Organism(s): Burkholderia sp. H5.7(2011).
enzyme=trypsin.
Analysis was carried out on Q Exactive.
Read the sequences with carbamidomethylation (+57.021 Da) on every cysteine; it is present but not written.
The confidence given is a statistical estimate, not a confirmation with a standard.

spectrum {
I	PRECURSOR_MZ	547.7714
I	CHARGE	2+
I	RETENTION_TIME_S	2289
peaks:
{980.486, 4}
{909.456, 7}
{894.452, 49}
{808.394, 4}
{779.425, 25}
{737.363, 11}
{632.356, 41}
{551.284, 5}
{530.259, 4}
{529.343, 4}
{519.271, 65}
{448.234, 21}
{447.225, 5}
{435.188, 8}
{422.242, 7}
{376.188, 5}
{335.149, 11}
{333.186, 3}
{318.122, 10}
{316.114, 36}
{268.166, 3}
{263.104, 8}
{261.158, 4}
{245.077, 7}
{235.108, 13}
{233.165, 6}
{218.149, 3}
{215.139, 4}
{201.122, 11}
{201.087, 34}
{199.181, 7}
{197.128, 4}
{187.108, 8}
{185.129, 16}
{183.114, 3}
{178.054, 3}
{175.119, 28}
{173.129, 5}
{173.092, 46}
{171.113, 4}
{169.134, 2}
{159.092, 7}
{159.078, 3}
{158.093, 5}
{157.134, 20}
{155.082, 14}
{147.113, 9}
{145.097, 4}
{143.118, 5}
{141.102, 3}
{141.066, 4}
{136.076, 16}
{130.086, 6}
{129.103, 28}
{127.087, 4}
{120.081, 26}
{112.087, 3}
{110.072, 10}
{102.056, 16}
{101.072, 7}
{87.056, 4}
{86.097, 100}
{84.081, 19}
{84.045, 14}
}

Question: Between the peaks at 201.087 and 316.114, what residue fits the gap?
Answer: Measured gap 115.027 versus residue mass 115.027: a match to aspartate (D).

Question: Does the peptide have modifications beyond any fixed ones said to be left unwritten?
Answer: No, none to report.

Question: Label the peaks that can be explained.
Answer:
86.097 → immonium L/I
519.271 → y4
894.452 → y7
173.092 → a2
632.356 → y5
316.114 → b3
201.087 → b2
175.119 → y1
120.081 → immonium F
779.425 → y6
448.234 → y3
157.134 → int. LA-CO
185.129 → int. LA
102.056 → immonium E
84.045 → immonium E-H2O
235.108 → int. DF-CO
335.149 → y2
318.122 → y2-NH3
263.104 → int. DF
245.077 → int. ED
233.165 → int. FL-CO
376.188 → int. DFL
447.225 → int. DFLA
158.093 → y1-NH3
261.158 → int. FL
112.087 → immonium R-NH3

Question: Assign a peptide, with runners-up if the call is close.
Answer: {"AEDFLAICR": 0.99}

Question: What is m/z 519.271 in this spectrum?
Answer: Peak m/z 519.271 -> y4: the last 4 residues (AICR), charge 1+.

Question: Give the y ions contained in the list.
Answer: y1, y2, y3, y4, y5, y6 and y7.

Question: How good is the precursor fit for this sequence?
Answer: Calc. m/z 547.7686, error +5.1 ppm.

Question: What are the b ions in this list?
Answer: b2 and b3.